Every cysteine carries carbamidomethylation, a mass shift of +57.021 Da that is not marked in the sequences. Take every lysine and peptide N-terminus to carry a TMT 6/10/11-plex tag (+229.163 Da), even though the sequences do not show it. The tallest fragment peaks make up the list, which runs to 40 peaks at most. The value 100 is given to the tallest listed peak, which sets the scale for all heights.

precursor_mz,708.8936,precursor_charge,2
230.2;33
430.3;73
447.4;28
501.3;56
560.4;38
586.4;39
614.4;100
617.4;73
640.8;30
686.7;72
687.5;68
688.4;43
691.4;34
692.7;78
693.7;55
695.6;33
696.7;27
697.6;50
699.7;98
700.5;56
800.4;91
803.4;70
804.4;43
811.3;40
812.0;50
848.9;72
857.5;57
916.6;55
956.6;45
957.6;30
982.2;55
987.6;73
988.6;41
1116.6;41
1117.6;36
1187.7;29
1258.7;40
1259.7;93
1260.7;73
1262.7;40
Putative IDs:
* AEALWGVNTAR - 99%
Modifications: only the fixed ones
Theoretical neutral mass: 1415.7724 Da
Intensity explained: 49%
Cleavages seen: 7 of 10
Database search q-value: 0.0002
Species: Homo sapiens
Observed mass: 1415.773 Da
Stretches of unproven order: N8-R11
Peak identities:
- 560.4: y5
- 617.4: y6
- 803.4: y7
- 916.6: y8
- 987.6: y9
- 1116.6: y10
- 430.3: b2
- 501.3: b3
- 614.4: b4
- 800.4: b5
- 857.5: b6
- 956.6: b7
- 586.4: a4
- 699.7: p-H2O^2
- 804.4: y7 M+1
- 957.6: b7 M+1
- 988.6: y9 M+1
- 1117.6: y10 M+1

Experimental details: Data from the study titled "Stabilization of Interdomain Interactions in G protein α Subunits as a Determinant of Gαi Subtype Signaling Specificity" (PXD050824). The sample was prepared from Homo sapiens. Digestion protease: trypsin. Spectra from Orbitrap Fusion, fragmentation method CID. MS2 resolution: low (0.5 m/z tolerance).